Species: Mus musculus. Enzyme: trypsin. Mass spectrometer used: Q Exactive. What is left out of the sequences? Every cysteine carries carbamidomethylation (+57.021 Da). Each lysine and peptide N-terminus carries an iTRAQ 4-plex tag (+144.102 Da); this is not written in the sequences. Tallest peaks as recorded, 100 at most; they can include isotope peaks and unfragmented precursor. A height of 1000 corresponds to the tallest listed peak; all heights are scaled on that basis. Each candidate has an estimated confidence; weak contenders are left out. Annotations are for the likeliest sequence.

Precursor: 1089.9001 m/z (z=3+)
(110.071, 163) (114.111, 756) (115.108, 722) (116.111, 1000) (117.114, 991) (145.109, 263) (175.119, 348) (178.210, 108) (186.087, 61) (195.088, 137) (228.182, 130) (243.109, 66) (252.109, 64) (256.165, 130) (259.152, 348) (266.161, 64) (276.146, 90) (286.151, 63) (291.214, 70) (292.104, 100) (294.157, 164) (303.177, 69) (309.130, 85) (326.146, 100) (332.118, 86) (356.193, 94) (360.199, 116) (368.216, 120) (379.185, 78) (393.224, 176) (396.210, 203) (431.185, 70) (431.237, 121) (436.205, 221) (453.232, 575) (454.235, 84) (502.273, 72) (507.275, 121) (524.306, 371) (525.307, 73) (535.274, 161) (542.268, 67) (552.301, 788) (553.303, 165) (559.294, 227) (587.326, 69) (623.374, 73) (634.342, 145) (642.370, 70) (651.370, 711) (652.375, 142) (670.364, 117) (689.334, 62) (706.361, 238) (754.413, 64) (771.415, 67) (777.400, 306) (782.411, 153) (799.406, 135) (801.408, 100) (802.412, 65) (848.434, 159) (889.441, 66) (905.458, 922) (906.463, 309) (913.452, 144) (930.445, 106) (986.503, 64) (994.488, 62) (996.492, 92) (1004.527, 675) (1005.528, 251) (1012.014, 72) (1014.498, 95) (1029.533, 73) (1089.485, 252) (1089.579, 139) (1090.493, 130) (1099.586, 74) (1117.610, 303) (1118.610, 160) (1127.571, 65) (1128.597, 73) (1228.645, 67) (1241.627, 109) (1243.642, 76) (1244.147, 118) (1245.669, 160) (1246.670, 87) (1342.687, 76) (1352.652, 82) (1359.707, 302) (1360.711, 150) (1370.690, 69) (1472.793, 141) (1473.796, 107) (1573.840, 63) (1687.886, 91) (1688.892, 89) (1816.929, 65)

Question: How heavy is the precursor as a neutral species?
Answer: 3266.678 Da, calculated as (m/z − 1.00728) × 3.

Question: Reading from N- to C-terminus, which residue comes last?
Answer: R, arginine.

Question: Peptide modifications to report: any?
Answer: No modifications to list.

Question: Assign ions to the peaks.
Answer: [(175.12, "y1"), (303.18, "y2"), (360.20, "y3"), (431.24, "y4"), (502.27, "y5"), (559.29, "y6"), (706.36, "y7"), (777.40, "y8"), (848.43, "y9"), (905.46, "y10"), (1004.53, "y11"), (1117.61, "y12"), (1245.67, "y13"), (1359.71, "y14"), (1472.79, "y15"), (1573.84, "y16"), (1687.89, "y17"), (1816.93, "y18"), (1243.64, "y23^2"), (259.15, "b1"), (396.21, "b2"), (453.23, "b3"), (552.30, "b4"), (651.37, "b5"), (782.41, "b6"), (994.49, "b8"), (1012.01, "b16^2"), (286.15, "y2-17"), (542.27, "y6-17"), (689.33, "y7-17"), (1228.65, "y13-17"), (1342.69, "y14-17"), (1128.60, "y21-18^2"), (379.19, "b2-17"), (436.21, "b3-17"), (535.27, "b4-17"), (634.34, "b5-17"), (889.44, "b14-18^2"), (368.22, "a2"), (524.31, "a4"), (623.37, "a5"), (754.41, "a6"), (186.09, "AN internal"), (195.09, "HG internal"), (243.11, "NQ internal"), (256.17, "GVV internal"), (294.16, "HGV internal"), (356.19, "LNQ internal"), (393.22, "HGVV internal"), (587.33, "ANKE internal"), (670.36, "PDANK internal"), (799.41, "PDANKE internal"), (110.07, "imm H"), (145.11, "whole tag"), (114.11, "reporter ion"), (115.11, "reporter ion"), (116.11, "reporter ion"), (117.11, "reporter ion"), (454.24, "b3 isotope"), (525.31, "a4 isotope"), (553.30, "b4 isotope"), (652.38, "b5 isotope"), (906.46, "y10 isotope"), (1005.53, "y11 isotope"), (1118.61, "y12 isotope"), (1244.15, "y23^2 isotope"), (1246.67, "y13 isotope"), (1360.71, "y14 isotope"), (1473.80, "y15 isotope"), (1688.89, "y17 isotope")]

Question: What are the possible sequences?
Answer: NHGVVMPDANKENTLNQLVGAAFGAAGQR
Est. probability: 99%